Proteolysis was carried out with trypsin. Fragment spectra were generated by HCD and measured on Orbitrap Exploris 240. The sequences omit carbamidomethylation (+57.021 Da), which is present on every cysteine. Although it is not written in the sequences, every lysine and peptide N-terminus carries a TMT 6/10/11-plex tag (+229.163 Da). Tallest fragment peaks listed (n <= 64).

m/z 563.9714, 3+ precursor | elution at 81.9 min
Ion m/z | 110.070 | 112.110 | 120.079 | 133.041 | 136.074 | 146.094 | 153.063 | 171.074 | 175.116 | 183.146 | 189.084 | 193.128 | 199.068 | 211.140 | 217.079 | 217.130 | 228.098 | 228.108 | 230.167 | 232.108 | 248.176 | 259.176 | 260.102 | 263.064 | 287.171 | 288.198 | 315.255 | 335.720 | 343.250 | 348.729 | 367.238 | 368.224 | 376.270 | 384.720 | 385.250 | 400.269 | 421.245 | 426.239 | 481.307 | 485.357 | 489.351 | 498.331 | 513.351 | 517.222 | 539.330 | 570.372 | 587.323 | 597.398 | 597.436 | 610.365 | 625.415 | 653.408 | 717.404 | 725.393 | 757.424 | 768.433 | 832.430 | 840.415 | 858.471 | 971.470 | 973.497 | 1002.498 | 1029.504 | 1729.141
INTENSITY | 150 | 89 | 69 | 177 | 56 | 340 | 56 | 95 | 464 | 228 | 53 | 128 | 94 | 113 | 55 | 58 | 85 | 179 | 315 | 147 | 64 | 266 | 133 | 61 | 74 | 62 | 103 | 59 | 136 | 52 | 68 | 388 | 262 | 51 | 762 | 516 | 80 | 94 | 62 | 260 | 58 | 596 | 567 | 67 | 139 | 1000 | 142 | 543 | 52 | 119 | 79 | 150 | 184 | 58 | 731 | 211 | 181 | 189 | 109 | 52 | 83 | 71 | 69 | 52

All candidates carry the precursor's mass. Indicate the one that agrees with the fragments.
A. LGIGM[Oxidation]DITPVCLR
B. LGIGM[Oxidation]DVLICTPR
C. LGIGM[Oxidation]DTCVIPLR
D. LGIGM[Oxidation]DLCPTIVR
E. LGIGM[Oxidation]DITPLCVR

Answer: C

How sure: 0.99
Matched peaks: 133.041 imm C(cam) | 175.116 y1 | 183.146 internal-IP-CO | 189.084 internal-DT-CO | 193.128 y3++ | 199.068 internal-DT-H2O | 211.140 internal-IP | 217.079 internal-DT | 230.167 cleaved tag | 232.108 internal-CV-CO | 260.102 internal-CV | 263.064 internal-M[Oxidation]D | 288.198 y2 | 315.255 a1 | 343.250 b1 | 367.238 y3-H2O | 368.224 y3-NH3 | 385.250 y3 | 400.269 b2 | 481.307 y4-NH3 | 485.357 a3 | 498.331 y4 | 513.351 b3 | 570.372 b4 | 597.398 y5 | 653.408 b5-CH4SO | 717.404 b5 | 757.424 y6 | 768.433 b6-CH4SO | 832.430 b6 | 858.471 y7 | 973.497 y8 | 1029.504 b8-CH4SO